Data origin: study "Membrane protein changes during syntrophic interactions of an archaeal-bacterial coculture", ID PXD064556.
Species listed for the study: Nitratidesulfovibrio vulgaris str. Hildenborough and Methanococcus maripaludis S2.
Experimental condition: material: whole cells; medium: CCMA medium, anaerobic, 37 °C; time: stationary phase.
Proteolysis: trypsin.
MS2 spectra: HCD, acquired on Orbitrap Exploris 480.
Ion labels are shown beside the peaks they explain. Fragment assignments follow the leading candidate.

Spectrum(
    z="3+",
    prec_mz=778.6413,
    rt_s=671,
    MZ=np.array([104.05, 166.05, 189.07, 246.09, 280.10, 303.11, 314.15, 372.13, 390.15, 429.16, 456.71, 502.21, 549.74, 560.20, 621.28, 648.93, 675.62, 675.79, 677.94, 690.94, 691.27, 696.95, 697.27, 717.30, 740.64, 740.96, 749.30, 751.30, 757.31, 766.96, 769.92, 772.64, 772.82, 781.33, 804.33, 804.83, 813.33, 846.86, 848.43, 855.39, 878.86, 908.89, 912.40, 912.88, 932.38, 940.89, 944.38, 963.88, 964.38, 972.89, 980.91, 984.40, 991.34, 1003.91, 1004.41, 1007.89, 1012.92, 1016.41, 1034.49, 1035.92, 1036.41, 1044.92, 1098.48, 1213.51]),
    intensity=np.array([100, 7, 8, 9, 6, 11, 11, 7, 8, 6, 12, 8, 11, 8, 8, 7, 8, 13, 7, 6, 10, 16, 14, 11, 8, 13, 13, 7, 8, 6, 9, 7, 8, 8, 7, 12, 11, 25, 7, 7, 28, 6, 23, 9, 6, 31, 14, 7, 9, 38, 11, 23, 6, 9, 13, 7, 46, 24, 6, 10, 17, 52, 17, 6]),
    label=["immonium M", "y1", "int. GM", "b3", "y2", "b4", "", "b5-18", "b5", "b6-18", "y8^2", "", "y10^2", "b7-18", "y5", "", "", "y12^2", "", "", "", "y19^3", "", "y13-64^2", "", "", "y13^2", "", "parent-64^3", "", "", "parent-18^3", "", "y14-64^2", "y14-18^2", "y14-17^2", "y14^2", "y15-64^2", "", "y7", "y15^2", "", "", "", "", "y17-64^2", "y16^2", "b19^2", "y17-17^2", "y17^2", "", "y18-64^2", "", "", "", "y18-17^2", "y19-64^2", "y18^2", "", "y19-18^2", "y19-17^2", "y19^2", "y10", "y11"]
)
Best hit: GGMGSGMMQM(+15.99)HDGEGPHRGQNM(+15.99), 0.98
Mass error: +6.7 ppm
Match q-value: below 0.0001
Protein: Zinc resistance-associated protein homolog (DVU_3384, Q725P0)
Residues: 152-173
Observed mass: 2332.902 Da